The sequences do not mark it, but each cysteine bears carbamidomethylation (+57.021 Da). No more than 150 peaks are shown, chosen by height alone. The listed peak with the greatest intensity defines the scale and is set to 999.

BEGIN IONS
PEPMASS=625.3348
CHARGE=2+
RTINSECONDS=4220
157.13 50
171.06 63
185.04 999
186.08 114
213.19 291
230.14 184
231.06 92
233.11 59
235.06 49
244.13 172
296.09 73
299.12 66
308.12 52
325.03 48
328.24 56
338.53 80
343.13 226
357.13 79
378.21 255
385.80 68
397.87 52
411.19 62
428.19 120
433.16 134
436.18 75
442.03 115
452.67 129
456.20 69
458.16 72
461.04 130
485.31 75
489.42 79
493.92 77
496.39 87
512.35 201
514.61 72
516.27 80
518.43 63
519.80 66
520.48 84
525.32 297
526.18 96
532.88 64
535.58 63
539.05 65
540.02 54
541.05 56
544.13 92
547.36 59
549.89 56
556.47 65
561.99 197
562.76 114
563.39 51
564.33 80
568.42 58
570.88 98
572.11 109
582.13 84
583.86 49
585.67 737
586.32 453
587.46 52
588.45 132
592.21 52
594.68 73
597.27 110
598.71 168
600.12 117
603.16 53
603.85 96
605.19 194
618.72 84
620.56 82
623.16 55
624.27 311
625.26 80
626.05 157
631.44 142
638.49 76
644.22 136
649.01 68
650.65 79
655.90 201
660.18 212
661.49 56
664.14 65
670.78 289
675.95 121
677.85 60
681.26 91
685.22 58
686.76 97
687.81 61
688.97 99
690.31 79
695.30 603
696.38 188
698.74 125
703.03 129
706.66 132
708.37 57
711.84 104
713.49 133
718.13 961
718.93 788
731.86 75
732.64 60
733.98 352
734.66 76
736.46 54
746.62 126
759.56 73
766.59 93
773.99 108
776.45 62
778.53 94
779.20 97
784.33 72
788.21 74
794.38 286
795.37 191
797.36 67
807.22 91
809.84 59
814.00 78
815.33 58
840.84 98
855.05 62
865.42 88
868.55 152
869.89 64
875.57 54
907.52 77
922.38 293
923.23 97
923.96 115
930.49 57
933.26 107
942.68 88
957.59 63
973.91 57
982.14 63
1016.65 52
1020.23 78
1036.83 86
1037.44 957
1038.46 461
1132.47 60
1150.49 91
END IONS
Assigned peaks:
m/z 185.04: a2
m/z 1037.44: y10
m/z 695.30: y6
m/z 1038.46: y10 isotope
m/z 525.32: y4
m/z 922.38: y9
m/z 213.19: b2
m/z 794.38: y7
m/z 378.21: y3
m/z 795.37: y7 isotope
m/z 696.38: y6 isotope
m/z 433.16: y8 2+
m/z 428.19: a5
m/z 923.23: y9 isotope
m/z 526.18: y4 isotope
m/z 1150.49: y11
m/z 865.42: y8
m/z 357.13: a4
m/z 456.20: b5
m/z 328.24: b3
Proposed peptides:
- VLDGAVAVFCAK (prob. 0.99)
Modifications: only the fixed ones; Chemical formula: C56H92N14O16S; Monoisotopic mass: 1248.6536 Da; Mass error: +1.1 ppm; Matched intensity: 28%; Bonds covered: 8 of 11; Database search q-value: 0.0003; Source protein: Elongation factor G (fusA, D6GR12); Protein positions: 98-109; Species: Filifactor alocis; Observed mass: 1248.655 Da; Residues whose order the peaks leave open: A7-V8, C10-K12

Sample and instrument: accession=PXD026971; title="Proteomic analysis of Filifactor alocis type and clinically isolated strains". organism=Filifactor alocis. Recorded for this sample: material: cells; medium: fastidious anaerobe agar; time: 3 days; extract: tryptic digest (PreOmics iST). The sample was digested using trypsin. Precursors were fragmented using HCD; instrument: Orbitrap Fusion. Fragment masses are of low resolution, good to about 0.5 m/z.